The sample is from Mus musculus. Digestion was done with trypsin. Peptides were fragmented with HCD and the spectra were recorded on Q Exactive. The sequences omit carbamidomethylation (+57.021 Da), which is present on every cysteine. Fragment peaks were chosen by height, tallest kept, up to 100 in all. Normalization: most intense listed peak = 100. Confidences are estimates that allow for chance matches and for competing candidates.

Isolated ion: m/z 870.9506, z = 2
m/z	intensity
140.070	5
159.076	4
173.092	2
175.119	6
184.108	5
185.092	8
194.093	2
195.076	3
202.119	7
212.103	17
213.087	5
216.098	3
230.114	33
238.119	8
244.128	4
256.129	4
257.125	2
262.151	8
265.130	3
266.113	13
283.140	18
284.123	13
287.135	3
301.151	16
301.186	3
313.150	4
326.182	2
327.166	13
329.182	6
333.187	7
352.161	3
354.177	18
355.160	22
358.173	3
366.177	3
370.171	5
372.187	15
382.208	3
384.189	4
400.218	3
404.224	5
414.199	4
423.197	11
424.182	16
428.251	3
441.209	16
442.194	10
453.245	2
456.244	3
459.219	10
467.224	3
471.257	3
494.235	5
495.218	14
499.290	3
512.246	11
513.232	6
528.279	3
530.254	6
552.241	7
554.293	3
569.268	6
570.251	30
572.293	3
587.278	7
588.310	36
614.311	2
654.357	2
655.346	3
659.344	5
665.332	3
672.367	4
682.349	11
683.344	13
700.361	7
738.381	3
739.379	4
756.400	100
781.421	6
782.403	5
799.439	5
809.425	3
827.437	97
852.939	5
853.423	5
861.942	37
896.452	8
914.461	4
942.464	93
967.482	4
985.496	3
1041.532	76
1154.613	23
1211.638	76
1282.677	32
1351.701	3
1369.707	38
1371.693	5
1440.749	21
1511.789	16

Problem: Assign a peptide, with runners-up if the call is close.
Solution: {"QTAASAGLVDAPAPSAASR": "99%"}

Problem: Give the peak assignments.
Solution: y8 = 756.400, y9 = 827.437, y10 = 942.464, y11 = 1041.532, y13 = 1211.638, y15 = 1369.707, parent-H2O²⁺ = 861.942, y6 = 588.310, b2 = 230.114, y14 = 1282.677, b7-NH3 = 570.251, y12 = 1154.613, b4-NH3 = 355.160, y16 = 1440.749, b3-H2O = 283.140, b4-H2O = 354.177, b2-H2O = 212.103, y17 = 1511.789, b3 = 301.151, b5-H2O = 441.209, b4 = 372.187, internal APSA = 327.166, b3-NH3 = 284.123, b6-H2O = 512.246, b8-H2O = 682.349, b5-NH3 = 442.194, b5 = 459.219, internal PS = 185.092, y2 = 262.151, b10-H2O = 896.452, internal APS-H2O = 238.119, b8 = 700.361, y3 = 333.187, a2 = 202.119, b7 = 587.278, b9-H2O = 781.421, b7-H2O = 569.268, y1 = 175.119, internal SAGL = 329.182, b6 = 530.254, b6-NH3 = 513.232, b2-NH3 = 213.087, y7 = 659.344, b9 = 799.439, b9-NH3 = 782.403, y4 = 404.224, y8-NH3 = 739.379, internal TAA = 244.128, b11-H2O = 967.482, b10 = 914.461, a8 = 672.367, internal AS = 159.076, internal PSAAS = 414.199, internal APS = 256.129, internal SAG = 216.098, y15-H2O = 1351.701, internal ASAG = 287.135, y9-H2O = 809.425, b11 = 985.496, internal TA = 173.092